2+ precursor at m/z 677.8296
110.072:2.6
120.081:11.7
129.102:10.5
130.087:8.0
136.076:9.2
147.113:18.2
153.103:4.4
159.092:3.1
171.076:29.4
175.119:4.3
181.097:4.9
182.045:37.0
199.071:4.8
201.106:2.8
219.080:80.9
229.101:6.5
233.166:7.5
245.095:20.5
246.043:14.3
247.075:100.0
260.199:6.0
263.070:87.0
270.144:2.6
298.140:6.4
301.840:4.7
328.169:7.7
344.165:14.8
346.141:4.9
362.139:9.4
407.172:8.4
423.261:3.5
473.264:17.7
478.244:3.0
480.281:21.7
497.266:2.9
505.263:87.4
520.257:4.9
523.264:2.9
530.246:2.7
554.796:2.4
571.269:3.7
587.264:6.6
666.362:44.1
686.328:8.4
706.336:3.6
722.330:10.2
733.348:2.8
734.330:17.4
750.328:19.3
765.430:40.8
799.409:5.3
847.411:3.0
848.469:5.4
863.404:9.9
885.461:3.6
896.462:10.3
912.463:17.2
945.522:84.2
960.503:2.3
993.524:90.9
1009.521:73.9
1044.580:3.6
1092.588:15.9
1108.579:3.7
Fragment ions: 147.113 = y1, 260.199 = y2, 423.261 = y3, 480.281 = y4, 666.362 = y5, 765.430 = y6, 912.463 = y7, 1009.521 = y8, 505.263 = y8²⁺, 1108.579 = y9, 554.796 = y9²⁺, 247.075 = b2, 346.141 = b3, 129.102 = y1-H2O, 130.087 = y1-NH3, 848.469 = y7-CH4SO, 945.522 = y8-CH4SO, 473.264 = y8-CH4SO²⁺, 219.080 = a2, 245.095 = PM[Oxidation] internal, 328.169 = MVP internal, 344.165 = VPM[Oxidation] internal, 407.172 = WGY internal, 520.257 = WGYI internal, 530.246 = PM[Oxidation]VW internal, 587.264 = PM[Oxidation]VWG internal, 750.328 = PM[Oxidation]VWGY internal, 136.076 = imm. Y, 159.092 = imm. W
ID: DMVPM[Oxidation]VWGYIK
Confidence: 0.80
Runners-up: DM[Oxidation]VPMVWGYIK, 0.20
The site of the modification is ambiguous.
Organism: Sordaria macrospora
Neutral mass: 1353.645 Da

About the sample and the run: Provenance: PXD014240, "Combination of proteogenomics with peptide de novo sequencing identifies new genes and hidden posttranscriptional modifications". The material is from Sordaria macrospora. Sample conditions: strain: R19027 (wild type); genotype: wild type; genome: PRJNA391581; material: mycelium; time: 7 days; medium: BMM liquid medium; method: trypsin digestion, pH 8. The digest was prepared with trypsin.